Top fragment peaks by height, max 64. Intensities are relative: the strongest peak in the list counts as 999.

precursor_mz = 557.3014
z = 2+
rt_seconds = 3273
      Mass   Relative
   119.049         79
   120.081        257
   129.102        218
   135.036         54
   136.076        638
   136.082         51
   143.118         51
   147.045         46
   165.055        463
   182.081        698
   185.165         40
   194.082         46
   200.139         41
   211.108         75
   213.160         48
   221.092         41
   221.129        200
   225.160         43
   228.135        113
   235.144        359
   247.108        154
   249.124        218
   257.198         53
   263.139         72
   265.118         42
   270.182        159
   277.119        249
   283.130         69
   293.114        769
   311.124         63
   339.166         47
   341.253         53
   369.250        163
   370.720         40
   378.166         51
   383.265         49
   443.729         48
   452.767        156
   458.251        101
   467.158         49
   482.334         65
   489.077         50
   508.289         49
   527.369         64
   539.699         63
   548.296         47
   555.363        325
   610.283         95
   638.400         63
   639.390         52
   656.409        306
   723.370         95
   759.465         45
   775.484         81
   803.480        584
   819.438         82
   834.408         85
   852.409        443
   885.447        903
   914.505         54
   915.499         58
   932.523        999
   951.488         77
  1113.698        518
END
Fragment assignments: {"120.081": "immonium F", "136.076": "immonium Y", "182.081": "y1", "200.139": "internal KA", "221.129": "internal TF-CO", "228.135": "internal NI", "249.124": "internal TF", "257.198": "b2", "277.119": "internal FE", "293.114": "y2-H2O", "311.124": "y2", "378.166": "internal TFE", "458.251": "b8-NH3^2+", "527.369": "a5", "548.296": "parent-H2O^2+", "555.363": "b5", "638.400": "b6-H2O", "639.390": "b6-NH3", "656.409": "b6", "775.484": "a7", "803.480": "b7", "914.505": "b8-H2O", "915.499": "b8-NH3", "932.523": "b8"}
Sequence: KKANITFEY
Est. probability: 0.99
Modifications: none
Chemical formula: C52H80N12O15
Monoisotopic mass: 1112.5866 Da
Precursor mass error: +1.5 ppm
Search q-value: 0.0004
From protein: Eukaryotic translation initiation factor 3 subunit H (EIF3H, O15372)
Position in protein: 188-196
Measured neutral mass: 1112.588 Da

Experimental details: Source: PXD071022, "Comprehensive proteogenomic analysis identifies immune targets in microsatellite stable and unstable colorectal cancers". Species: Homo sapiens. Experimental condition: material: primary tumor tissue (colon); clinical group: colorectal adenocarcinoma; extract: HLA class I peptides (W6/32 immunoprecipitation). The analysis was done without digesting the sample with a protease. MS/MS acquired on Orbitrap Ascend.